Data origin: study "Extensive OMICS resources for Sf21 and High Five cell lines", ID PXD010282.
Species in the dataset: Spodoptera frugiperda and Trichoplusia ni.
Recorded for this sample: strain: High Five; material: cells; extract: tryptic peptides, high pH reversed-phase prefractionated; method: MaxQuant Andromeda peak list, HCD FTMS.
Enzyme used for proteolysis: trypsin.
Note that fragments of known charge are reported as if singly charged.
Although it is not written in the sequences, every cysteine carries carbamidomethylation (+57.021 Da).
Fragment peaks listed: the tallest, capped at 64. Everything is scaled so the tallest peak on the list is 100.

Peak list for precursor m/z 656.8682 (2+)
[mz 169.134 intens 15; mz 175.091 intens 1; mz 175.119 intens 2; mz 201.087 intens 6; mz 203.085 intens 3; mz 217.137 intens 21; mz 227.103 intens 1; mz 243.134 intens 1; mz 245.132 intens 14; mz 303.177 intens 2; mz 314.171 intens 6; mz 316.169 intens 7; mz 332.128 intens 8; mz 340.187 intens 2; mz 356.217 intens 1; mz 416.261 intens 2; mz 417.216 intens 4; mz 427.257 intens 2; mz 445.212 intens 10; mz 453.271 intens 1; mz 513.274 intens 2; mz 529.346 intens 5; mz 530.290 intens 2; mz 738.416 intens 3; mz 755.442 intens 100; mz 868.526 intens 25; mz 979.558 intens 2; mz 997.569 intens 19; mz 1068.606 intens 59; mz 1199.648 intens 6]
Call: LMAELPELLQR
Probability: 99%
Could also be: nothing close
Formula: C58H101N15O17S; Error: -0.2 ppm; Explained intensity: 94%; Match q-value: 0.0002; Precursor neutral mass: 1311.722 Da; Stretches of unproven order: P6-E7
Fragment matches:
y6 755.442
y9 1068.606
y7 868.526
a2 217.137
y8 997.569
b2 245.132
b4 445.212
internal-MAE 332.128
b3 316.169
internal-AEL 314.171
y10 1199.648
internal-AE 201.087
y4 529.346
a4 417.216
y6-NH3 738.416
internal-MA 203.085
y1 175.119
y3 416.261
internal-ELP 340.187
y2 303.177
y8-H2O 979.558
internal-LPEL 453.271
internal-EL 243.134
internal-MA-CO 175.091
internal-PE 227.103
internal-ELL 356.217